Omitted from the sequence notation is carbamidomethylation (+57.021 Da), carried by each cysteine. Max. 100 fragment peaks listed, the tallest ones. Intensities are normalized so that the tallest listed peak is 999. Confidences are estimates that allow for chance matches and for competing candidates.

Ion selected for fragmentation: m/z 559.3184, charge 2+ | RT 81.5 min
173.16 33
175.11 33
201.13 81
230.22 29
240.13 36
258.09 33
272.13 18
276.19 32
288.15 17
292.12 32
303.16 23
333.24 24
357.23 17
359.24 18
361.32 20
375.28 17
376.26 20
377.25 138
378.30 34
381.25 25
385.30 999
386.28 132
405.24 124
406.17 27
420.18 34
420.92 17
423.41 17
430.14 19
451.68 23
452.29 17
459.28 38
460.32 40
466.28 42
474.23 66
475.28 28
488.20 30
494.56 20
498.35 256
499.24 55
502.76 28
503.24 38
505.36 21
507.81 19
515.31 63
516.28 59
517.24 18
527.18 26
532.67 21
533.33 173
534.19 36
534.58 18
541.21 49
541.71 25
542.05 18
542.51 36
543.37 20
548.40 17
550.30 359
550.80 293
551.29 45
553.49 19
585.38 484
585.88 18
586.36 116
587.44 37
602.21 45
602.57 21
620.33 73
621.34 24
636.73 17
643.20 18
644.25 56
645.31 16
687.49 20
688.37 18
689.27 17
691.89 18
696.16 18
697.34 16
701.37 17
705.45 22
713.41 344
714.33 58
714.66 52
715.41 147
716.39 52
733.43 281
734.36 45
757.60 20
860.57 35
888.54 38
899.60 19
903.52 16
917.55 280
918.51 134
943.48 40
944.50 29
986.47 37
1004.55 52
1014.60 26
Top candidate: LSGFQSLPLR
Est. probability: 99%
Competing matches: nothing close
Mods: none
Elemental formula: C51H84N14O14
Matched intensity: 69%
Cleavages seen: 8 of 9
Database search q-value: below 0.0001
Source protein: Uncharacterized protein (AB1Y20_011097, A0AB34INB8)
Residues: 241-250
Taxon: Prymnesium parvum
Neutral mass: 1116.622 Da
Labelled peaks:
173.16  a2
175.11  y1
201.13  b2
230.22  a3
240.13  b3-H2O
258.09  b3
377.25  a4
385.30  y3
386.28  y3+i
405.24  b4
406.17  b4+i
498.35  y4
499.24  y4+i
515.31  b5-H2O
533.33  b5
534.19  b5+i
550.30  p-H2O²⁺
585.38  y5
620.33  b6
621.34  b6+i
705.45  a7
713.41  y6
714.33  y6+i
715.41  b7-H2O
733.43  b7
734.36  b7+i
860.57  y7
917.55  y8
918.51  y8+i
943.48  b9
944.50  b9+i
986.47  y9-H2O
1004.55  y9

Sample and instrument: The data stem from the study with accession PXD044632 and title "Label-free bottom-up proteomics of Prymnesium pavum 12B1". Sample origin: Prymnesium parvum. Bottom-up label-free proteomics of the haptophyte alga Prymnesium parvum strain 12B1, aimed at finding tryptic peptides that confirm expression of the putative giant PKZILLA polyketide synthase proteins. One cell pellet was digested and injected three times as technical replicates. The sample: strain: 12B1; material: lyophilized cell pellet; extract: tryptic peptides (urea/SDS lysate). Proteins were subjected to digestion with trypsin. Instrument = Orbitrap Fusion; fragmentation = CID. Fragment m/z values are accurate only to about 0.5.